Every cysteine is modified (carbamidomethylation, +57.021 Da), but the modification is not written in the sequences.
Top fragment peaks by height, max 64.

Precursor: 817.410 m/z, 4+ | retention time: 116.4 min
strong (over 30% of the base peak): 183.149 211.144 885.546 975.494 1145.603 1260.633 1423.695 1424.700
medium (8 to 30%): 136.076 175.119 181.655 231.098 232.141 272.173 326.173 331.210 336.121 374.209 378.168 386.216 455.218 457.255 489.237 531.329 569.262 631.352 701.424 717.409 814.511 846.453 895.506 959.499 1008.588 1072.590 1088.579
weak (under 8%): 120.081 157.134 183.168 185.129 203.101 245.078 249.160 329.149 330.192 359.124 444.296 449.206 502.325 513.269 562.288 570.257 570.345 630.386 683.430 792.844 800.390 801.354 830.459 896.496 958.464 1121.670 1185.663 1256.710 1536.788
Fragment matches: y8+ (885.546), y7+ (814.511), y6+ (701.424), immonium F (120.081), y4+ (502.325), b15++ (801.354), y5+ (630.386), b15-NH3++ (792.844)
Best candidate: GGNPLFQSHM[Oxidation]WDGSAVPIDENLAIAQELLK
Confidence: 0.60
Alternatives: anything else - 0.40
Measured neutral mass: 3265.611 Da
Likely also present: TEFALLEM[Oxidation]LIANPR, charge 2, m/z 817.44; its peaks: y1+ (175.119), b2+ (231.098), y2+ (272.173), b3+ (378.168), y3+ (386.216), b4+ (449.206), y4+ (457.255), b5+ (562.288), y7+ (830.459), y8+ (959.499), y9+ (1072.590), y11+ (1256.710)

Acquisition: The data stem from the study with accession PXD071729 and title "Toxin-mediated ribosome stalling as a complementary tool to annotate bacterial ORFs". This sample is of Mycobacterium tuberculosis H37Rv origin. Protease for the digest: trypsin. MS instrument: Orbitrap Eclipse.